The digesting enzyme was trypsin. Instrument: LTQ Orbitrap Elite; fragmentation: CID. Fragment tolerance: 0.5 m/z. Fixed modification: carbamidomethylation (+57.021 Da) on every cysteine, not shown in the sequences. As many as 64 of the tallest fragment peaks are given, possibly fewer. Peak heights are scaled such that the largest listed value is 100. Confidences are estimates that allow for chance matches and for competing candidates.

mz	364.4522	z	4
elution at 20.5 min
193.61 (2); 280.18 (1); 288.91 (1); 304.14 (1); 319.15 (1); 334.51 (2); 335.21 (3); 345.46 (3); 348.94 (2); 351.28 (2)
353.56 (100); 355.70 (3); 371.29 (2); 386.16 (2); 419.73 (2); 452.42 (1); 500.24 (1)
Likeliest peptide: EEPIDIIKAPSSR
Confidence: 0.60
Lower-ranked matches: none in contention
Measured neutral mass: 1453.780 Da
Interpreted peaks: nothing assigned